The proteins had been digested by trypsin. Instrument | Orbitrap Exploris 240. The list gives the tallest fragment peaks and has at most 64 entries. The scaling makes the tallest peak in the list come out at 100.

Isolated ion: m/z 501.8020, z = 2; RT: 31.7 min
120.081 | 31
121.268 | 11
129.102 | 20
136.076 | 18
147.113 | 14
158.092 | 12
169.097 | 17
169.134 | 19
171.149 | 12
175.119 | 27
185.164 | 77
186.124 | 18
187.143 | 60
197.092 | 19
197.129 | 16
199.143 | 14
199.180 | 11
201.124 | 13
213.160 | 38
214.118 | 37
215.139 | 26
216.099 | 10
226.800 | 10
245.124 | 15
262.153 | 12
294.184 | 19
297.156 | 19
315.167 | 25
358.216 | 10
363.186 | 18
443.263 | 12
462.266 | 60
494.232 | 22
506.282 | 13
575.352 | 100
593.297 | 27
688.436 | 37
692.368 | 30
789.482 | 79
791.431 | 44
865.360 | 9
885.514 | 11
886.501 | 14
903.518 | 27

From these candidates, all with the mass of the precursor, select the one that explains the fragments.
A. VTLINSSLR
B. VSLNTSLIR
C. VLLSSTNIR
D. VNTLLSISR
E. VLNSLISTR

Option: D; peptide: VNTLLSISR. b and y ions with a match: 4 for A, 2 for B, 3 for C, 9 for D and 3 for E.

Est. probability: 0.99
What each peak is:
  158.092 y1-NH3
  175.119 y1
  186.124 a2
  187.143 int. TL-CO
  197.092 b2-NH3
  197.129 int. TL-H2O
  201.124 int. LS
  214.118 b2
  215.139 int. TL
  216.099 int. NT
  245.124 y2-NH3
  262.153 y2
  297.156 b3-H2O
  315.167 b3
  443.263 y8-H2O 2+
  462.266 y4
  575.352 y5
  688.436 y6
  789.482 y7
  885.514 y8-H2O
  886.501 y8-NH3
  903.518 y8